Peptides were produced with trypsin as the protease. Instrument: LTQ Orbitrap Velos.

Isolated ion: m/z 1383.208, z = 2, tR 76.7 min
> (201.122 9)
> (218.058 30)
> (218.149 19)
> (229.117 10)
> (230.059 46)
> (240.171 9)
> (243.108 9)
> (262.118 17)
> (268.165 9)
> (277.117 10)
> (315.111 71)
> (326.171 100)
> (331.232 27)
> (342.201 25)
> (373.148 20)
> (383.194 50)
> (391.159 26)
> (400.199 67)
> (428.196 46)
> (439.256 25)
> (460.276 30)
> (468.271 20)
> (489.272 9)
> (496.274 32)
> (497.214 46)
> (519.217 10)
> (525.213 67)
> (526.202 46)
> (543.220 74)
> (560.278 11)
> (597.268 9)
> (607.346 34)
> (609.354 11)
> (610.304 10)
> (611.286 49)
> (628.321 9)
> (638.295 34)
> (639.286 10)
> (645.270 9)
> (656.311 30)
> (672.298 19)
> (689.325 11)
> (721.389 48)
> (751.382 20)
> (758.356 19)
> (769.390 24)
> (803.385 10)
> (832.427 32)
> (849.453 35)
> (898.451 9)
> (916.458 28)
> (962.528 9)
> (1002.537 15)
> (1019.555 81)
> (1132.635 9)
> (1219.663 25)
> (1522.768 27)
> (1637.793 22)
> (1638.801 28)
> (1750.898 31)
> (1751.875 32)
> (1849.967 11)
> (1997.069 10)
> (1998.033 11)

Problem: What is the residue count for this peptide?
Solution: Residues: 25.

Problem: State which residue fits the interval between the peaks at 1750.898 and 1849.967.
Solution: Observed difference: 99.069. Matching residue: valine (V). Residue mass: 99.068.

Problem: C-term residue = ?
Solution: K = lysine.

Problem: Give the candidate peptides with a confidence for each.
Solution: C(cam)GPIDLLFVLDSSESIGLQNFEIAK (near certain, 99%)

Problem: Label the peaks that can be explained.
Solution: 218.149 [y2], 331.232 [y3], 460.276 [y4], 607.346 [y5], 721.389 [y6], 849.453 [y7], 962.528 [y8], 1019.555 [y9], 1132.635 [y10], 1219.663 [y11], 1522.768 [y14], 1637.793 [y15], 1750.898 [y16], 1849.967 [y17], 218.058 [b2], 315.111 [b3], 428.196 [b4], 543.220 [b5], 656.311 [b6], 769.390 [b7], 916.458 [b8], 201.122 [y2-17], 832.427 [y7-17], 1002.537 [y9-17], 525.213 [b5-18], 638.295 [b6-18], 751.382 [b7-18], 898.451 [b8-18], 400.199 [a4], 229.117 [int ID], 243.108 [int QN], 262.118 [int NF], 268.165 [int GPI], 277.117 [int FE], 326.171 [int PID], 342.201 [int IDL], 373.148 [int NFE-18], 383.194 [int GPID], 391.159 [int NFE], 439.256 [int PIDL], 489.272 [int DLLF], 519.217 [int QNFE], 1638.801 [y15 iso1]

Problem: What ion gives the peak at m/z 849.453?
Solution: Ion y7 is the peak at m/z 849.453: the last 7 residues (QNFEIAK), charge 1+.

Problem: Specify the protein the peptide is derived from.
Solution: Collagen alpha-1(VI) chain (COL6A1, P12109), residues 611 to 635.

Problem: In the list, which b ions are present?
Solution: b2, b3, b4, b5, b6, b7 and b8.

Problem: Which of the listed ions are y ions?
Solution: y2, y3, y4, y5, y6, y7, y8, y9, y10, y11, y14, y15, y16 and y17.